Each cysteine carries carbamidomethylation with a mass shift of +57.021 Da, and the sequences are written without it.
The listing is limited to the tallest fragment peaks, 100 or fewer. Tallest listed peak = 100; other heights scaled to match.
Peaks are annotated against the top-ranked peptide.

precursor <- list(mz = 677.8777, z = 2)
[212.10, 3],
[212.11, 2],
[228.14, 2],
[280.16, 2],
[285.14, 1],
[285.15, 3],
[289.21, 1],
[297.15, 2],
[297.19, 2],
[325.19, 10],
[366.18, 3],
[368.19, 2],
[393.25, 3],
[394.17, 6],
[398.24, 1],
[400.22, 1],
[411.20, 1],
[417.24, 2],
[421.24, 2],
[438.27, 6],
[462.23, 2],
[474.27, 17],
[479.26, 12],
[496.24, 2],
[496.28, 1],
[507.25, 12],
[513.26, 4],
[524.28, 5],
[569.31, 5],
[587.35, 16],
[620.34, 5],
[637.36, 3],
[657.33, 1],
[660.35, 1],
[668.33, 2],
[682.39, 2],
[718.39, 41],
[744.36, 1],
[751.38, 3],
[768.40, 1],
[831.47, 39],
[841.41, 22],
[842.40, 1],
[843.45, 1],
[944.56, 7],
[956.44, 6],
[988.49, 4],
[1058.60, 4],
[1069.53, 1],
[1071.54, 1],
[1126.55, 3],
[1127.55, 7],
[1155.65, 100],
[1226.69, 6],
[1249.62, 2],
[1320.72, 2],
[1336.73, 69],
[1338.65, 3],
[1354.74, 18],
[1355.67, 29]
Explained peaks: y3 at 417.24, y4 at 474.27, y5 at 587.35, y6 at 718.39, y7 at 831.47, y8 at 944.56, y9 at 1058.60, y10 at 1155.65, y11 at 1226.69, b3 at 297.15, b4 at 411.20, b5 at 524.28, b6 at 637.36, b7 at 768.40, b4-17 at 394.17, b5-17 at 507.25, b6-17 at 620.34, b7-17 at 751.38, a5 at 496.28, parent at 1354.74, internal PN at 212.10, internal NI at 228.14, internal PNI at 325.19, internal PNII at 438.27, internal PNIIM at 569.31, internal PNIIMI at 682.39
Interpretation: QAPNIIMIGEIR 0.99
Modified residues: none; Chemical formula: C59H103N17O17S; Calculated mass: 1353.7439 Da; Precursor mass error: -2.2 ppm; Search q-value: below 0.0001; From protein: Type II secretion system protein E (Amuc_1586, B2ULL9); Protein's organism: Akkermansia muciniphila; Order not shown by the fragments: E10-R12

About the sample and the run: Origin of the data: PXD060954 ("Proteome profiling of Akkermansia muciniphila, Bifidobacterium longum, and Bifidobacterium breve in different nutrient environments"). This sample is of Akkermansia muciniphila ATCC BAA-835 origin. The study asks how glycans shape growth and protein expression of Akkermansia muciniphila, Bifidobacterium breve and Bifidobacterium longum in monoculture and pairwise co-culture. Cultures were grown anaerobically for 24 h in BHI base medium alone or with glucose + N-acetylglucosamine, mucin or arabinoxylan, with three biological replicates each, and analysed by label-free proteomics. Recorded for this sample: strain: ATCC BAA-835; treatment: monoculture; medium: BHI base medium; material: cell pellet; time: 24 h. Proteins were subjected to digestion with trypsin. Spectra from timsTOF Pro.